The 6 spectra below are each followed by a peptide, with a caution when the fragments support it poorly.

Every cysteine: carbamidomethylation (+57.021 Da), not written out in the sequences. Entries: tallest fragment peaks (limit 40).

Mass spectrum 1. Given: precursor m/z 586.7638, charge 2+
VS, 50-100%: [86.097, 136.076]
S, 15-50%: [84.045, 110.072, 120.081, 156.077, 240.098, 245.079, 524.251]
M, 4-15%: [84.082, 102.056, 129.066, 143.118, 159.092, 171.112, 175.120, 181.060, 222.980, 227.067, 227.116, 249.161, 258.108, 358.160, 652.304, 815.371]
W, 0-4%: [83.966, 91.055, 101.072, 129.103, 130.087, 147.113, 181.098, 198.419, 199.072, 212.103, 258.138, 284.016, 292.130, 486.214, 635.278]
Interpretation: EDLYQS[Formyl]FSR
Estimated confidence: about even
Competing matches: EDLYQSFS[Formyl]R, about even
Peak assignments (top candidate): 86.097 = imm L/I | 136.076 = imm Y | 245.079 = b2+ | 84.045 = imm E-H2O | 120.081 = imm F | 524.251 = y4+ | 652.304 = y5+ | 102.056 = a1+ | 175.120 = y1+ | 227.067 = b2-H2O+ | 815.371 = y6+ | 358.160 = b3+ | 101.072 = imm Q | 635.278 = y5-NH3+ | 292.130 = int YQ

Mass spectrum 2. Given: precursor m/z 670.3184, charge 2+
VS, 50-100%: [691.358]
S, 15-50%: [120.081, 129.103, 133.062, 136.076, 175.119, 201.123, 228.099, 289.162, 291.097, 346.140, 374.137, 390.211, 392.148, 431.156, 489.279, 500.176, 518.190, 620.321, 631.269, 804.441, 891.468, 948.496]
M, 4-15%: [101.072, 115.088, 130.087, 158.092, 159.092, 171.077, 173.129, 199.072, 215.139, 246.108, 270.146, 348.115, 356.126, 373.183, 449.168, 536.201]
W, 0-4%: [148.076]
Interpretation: [Formyl]-FDTGSIAMVTGGR
Estimated confidence: highly likely
Monoisotopic mass: 1338.6238 Da
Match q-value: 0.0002
Peak assignments: 691.358 = y7+ | 620.321 = y6+ | 518.190 = b5-H2O+ | 390.211 = y4+ | 431.156 = b4-H2O+ | 120.081 = imm F | 489.279 = y5+ | 374.137 = b3-H2O+ | 948.496 = y10+ | 291.097 = b2+ | 289.162 = y3+ | 804.441 = y8+ | 175.119 = y1+ | 392.148 = b3+ | 891.468 = y9+ | 201.123 = int SI | 228.099 = int TGS-H2O | 631.269 = b6-H2O+ | 449.168 = b4+ | 173.129 = int SI-CO | 158.092 = y1-NH3+ | 536.201 = b5+ | 246.108 = int TGS | 373.183 = y4-NH3+ | 148.076 = a1+

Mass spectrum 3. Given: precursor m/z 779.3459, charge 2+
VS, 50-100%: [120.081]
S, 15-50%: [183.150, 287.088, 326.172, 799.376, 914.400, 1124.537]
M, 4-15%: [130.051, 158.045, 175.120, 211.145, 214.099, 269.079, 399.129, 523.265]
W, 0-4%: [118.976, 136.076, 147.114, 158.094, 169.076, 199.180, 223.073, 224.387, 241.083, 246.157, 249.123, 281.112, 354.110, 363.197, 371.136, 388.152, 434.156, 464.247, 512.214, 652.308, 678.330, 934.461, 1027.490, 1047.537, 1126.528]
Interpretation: [Formyl]-EEFPLDFENYAR
Estimated confidence: highly likely
Monoisotopic mass: 1556.6783 Da
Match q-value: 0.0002
Peak assignments: 120.081 = imm F | 1124.537 = y9+ | 183.150 = int PL-CO | 914.400 = y7+ | 287.088 = b2+ | 326.172 = int PLD | 799.376 = y6+ | 175.120 = y1+ | 130.051 = a1+ | 269.079 = b2-H2O+ | 211.145 = int PL | 523.265 = y4+ | 158.045 = b1+ | 1027.490 = y8+ | 652.308 = y5+ | 246.157 = y2+ | 136.076 = imm Y | 434.156 = b3+ | 158.094 = y1-NH3+

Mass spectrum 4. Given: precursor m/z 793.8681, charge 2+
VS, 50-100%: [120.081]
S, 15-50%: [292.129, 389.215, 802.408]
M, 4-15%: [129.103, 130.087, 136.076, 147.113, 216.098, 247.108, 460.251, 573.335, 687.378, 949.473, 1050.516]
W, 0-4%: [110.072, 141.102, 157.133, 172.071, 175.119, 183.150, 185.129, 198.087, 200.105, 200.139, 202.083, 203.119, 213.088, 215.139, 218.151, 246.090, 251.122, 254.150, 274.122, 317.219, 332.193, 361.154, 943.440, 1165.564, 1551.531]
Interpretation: SGFMNTFN[Deamidated]NLAGGGAK
Estimated confidence: highly likely
Monoisotopic mass: 1585.7195 Da
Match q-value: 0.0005
Peak assignments: 120.081 = imm F | 292.129 = b3+ | 389.215 = y5+ | 802.408 = y9+ | 949.473 = y10+ | 687.378 = y8+ | 129.103 = y1-H2O+ | 460.251 = y6+ | 1050.516 = y11+ | 147.113 = y1+ | 573.335 = y7+ | 130.087 = y1-NH3+ | 216.098 = int NT | 332.193 = y4+ | 185.129 = int LA | 157.133 = int LA-CO | 274.122 = b3-H2O+ | 246.090 = int MN | 218.151 = y2+ | 200.139 = y2-H2O+ | 172.071 = int GGG | 198.087 = int NT-H2O

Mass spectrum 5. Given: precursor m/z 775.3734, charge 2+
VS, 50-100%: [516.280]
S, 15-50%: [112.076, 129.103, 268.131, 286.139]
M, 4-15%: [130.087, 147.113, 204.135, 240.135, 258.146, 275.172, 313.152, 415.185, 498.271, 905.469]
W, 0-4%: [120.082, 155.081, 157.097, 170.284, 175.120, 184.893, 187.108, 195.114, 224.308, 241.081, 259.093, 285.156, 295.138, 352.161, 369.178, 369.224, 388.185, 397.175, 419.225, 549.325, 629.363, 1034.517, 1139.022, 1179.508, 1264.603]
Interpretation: [Formyl]-KEETEEFIPGSAGK
Estimated confidence: highly likely
Competing matches: K[Formyl]EETEEFIPGSAGK, less likely
Monoisotopic mass: 1548.7308 Da
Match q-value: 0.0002
Peak assignments (top candidate): 516.280 = y6+ | 129.103 = a1+ | 268.131 = b2-H2O+ | 286.139 = b2+ | 204.135 = y2+ | 275.172 = y3+ | 147.113 = y1+ | 415.185 = b3+ | 258.146 = a2+ | 905.469 = y9+ | 313.152 = int PGSA | 498.271 = y6-H2O+ | 130.087 = y1-NH3+ | 629.363 = y7+ | 419.225 = y5+ | 397.175 = b3-H2O+ | 120.082 = imm F | 259.093 = int EE | 1264.603 = y12+ | 241.081 = int EE-H2O | 1034.517 = y10+ | 187.108 = y2-NH3+ | 157.097 = b1+ | 155.081 = int PG

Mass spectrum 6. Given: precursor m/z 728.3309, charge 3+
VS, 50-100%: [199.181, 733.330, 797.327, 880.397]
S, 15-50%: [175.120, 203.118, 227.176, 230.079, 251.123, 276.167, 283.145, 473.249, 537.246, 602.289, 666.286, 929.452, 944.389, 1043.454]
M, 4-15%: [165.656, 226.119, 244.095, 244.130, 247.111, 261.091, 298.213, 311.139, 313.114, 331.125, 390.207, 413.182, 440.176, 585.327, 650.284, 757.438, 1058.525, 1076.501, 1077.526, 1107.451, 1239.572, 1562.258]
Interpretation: ILDKDTNEFYFMEM[Oxidation]NTR
Estimated confidence: almost certain
Monoisotopic mass: 2181.9711 Da
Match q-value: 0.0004
Peak assignments: 880.397 = y7-CH4SO+ | 199.181 = a2+ | 733.330 = y6-CH4SO+ | 797.327 = y6+ | 227.176 = b2+ | 929.452 = b8+ | 666.286 = y5+ | 944.389 = y7+ | 602.289 = y5-CH4SO+ | 1043.454 = y8-CH4SO+ | 175.120 = y1+ | 283.145 = int FY-CO | 537.246 = y4+ | 276.167 = y2+ | 473.249 = y4-CH4SO+ | 331.125 = int DTN | 390.207 = y3+ | 313.114 = int DTN-H2O | 244.130 = int DK | 1107.451 = y8+ | 1058.525 = b9-H2O+ | 311.139 = int FY | 261.091 = int ME | 244.095 = int NE | 1239.572 = b10+ | 585.327 = b5+

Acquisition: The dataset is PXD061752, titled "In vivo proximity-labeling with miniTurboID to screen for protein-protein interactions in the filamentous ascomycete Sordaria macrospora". The sample material stems from Sordaria macrospora. Proximity labeling (BioID) with a smaller miniTurboID biotin ligase was tested in the filamentous fungus Sordaria macrospora, using the STRIPAK interactor SCI1 as bait. Strains expressing SCI1-TurboID, SCI1-miniTurboID (complementing a sci1 deletion) or free TurboID (control) were grown in three biological replicates, and biotinylated proteins were enriched and identified by label-free LC-MS. Mycelium grown 3 days in BMM, biotin pulse; lysis, Strep-Tactin affinity capture of biotinylated proteins, SDS-PAGE, in-gel trypsin digestion, C18 StageTips; nanoLC C18 on Q Exactive HF, data-dependent top10 HCD; MaxQuant LFQ. The proteins underwent trypsin digestion. Recorded on Q Exactive HF. Note that fragments of known charge are reported as if singly charged.